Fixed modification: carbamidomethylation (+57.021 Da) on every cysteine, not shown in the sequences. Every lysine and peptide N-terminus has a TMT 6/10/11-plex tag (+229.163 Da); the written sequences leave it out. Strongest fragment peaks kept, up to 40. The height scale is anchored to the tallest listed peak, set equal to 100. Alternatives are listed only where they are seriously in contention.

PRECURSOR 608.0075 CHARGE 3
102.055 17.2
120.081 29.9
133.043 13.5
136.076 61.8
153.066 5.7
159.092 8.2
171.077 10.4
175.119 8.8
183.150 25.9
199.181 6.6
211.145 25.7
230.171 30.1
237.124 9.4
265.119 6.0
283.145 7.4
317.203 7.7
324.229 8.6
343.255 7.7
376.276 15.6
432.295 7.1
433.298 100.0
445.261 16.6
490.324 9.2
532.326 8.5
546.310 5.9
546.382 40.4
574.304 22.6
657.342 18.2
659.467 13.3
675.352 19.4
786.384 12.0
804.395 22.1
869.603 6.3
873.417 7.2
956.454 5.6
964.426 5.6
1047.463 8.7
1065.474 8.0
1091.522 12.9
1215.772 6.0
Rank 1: IFVNSNTDVAPFLR [fair]
Neutral mass: 1821.001 Da
Identified fragments:
  120.081 immonium F
  175.119 y1
  230.171 whole tag
  343.255 b1
  490.324 b2
  532.326 y4

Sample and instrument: Taxon: Homo sapiens. Experimental condition: strain: iPSC line with NKX2-1 GFP and SFTPC tdTomato reporters; material: iPSC-derived alveolar epithelial type 2 cells; genotype: doxycycline-inducible KRAS G12D in AAVS1; extract: whole proteome; tmt mix: doxycycline vs vehicle. Protein cleavage by trypsin. Run on Q Exactive HF-X. Fragments with a clear isotope pattern were recalculated as singly charged ions.